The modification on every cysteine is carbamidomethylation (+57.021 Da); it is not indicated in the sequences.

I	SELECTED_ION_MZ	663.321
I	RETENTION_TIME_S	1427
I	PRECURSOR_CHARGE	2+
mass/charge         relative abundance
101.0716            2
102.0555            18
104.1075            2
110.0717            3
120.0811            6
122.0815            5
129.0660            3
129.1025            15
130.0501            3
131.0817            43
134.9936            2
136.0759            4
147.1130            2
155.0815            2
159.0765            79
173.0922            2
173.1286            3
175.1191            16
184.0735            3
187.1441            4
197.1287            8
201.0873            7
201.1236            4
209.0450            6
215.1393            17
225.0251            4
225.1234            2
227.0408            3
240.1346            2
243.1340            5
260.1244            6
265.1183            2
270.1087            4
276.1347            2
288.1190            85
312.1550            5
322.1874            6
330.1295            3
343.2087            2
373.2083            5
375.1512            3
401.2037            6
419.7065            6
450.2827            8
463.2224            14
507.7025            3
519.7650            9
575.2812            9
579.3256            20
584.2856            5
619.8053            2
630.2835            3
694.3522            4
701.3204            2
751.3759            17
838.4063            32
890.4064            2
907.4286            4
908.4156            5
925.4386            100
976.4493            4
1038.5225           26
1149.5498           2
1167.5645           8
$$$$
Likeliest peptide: SAEISSGDEKFR (99%)
Modifications: none
Molecular formula: C55H88N16O22
Theoretical neutral mass: 1324.6259 Da
Intensity explained: 85%
Bonds covered: 11 of 11
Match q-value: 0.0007
Neutral mass: 1324.627 Da
Annotated peaks:
y_8: 925.44
b_3: 288.12
b_2: 159.08
a_2: 131.08
y_7: 838.41
y_9: 1038.52
y_4: 579.33
imm(E): 102.06
internal-EI-CO: 215.14
y_6: 751.38
y_1: 175.12
y_8(2+): 463.22
y_9(2+): 519.77
y_10-H2O(2+): 575.28
y_3: 450.28
y_10: 1167.56
internal-AE: 201.09
imm(F): 120.08
b_4: 401.20
y_7(2+): 419.71
a_3: 260.12
y_2: 322.19
y_10(2+): 584.29
a_4: 373.21
y_8-NH3: 908.42
internal-EI: 243.13
y_8-H2O: 907.43
internal-IS: 201.12
b_3-H2O: 270.11
y_5: 694.35
internal-IS-CO: 173.13
internal-EI-H2O: 225.12
y_10-H2O: 1149.55
internal-AE-CO: 173.09
y_11(2+): 619.81

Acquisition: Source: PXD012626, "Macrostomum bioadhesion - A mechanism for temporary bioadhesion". The sample material stems from Macrostomum lignano. Conditions of this sample: strain: DV1. The peptides result from digestion with trypsin. Fragmentation: HCD; instrument: Q Exactive.